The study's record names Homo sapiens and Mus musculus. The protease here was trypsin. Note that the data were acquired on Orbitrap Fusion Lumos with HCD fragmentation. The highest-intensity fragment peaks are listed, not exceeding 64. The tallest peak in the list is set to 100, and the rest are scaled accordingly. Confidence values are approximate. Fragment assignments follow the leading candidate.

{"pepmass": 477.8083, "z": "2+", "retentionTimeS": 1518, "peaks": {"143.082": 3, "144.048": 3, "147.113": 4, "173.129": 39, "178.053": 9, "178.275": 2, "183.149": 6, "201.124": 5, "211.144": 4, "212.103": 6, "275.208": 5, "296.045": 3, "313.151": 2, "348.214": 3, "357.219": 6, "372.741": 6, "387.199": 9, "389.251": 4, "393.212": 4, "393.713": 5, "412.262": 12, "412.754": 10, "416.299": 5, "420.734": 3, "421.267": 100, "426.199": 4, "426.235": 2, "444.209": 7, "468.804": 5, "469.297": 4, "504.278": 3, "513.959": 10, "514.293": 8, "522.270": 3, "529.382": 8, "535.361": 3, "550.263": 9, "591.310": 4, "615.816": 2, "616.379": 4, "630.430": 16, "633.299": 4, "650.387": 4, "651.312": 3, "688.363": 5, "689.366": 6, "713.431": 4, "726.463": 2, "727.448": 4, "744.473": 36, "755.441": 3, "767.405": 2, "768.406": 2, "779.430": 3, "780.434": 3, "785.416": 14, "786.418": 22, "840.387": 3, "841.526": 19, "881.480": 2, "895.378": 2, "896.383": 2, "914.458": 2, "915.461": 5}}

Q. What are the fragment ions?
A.
147.113  y1 +K
416.299  y3 +LR
529.382  y4 +L
630.430  y5 +T
744.473  y6 +N
372.741  y6++
841.526  y7 +P
421.267  y7++
211.144  b2 +LP
426.235  b4 +NT
726.463  y6-H2O
727.448  y6-NH3
412.262  y7-H2O++
412.754  y7-NH3++
183.149  a2
468.804  precursor-H2O++
469.297  precursor-NH3++
212.103  int PN
313.151  int PNT

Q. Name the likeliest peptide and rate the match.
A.
* LPNTLLRK | 0.99
Probably mixed in: SLDAKEPPSDLTR (3+), giving b2 201.124, y3 389.251, y4 504.278, y5 591.310, y6 688.363, y7 785.416, y8 914.458